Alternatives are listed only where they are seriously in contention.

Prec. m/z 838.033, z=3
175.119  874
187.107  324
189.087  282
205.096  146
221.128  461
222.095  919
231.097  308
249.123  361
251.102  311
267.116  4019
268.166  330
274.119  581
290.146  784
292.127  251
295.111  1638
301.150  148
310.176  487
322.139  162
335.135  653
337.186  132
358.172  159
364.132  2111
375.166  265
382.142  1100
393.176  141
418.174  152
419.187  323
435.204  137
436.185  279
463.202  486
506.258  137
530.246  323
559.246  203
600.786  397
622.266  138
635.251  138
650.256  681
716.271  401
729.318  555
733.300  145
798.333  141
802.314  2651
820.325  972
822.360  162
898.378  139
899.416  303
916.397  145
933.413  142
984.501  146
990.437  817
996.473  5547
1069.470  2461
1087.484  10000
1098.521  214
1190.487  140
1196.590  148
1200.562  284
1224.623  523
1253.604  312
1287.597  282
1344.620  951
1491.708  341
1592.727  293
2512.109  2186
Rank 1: unassigned

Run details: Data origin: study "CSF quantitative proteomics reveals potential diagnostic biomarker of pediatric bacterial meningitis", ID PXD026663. The sample was sourced from Homo sapiens. Recorded for this sample: material: cerebrospinal fluid. Peptides were produced with trypsin as the protease. The experiment used Q Exactive as its mass spectrometer. Peaks come from MaxQuant's processed lists, in which most multiply charged fragments are given as 1+.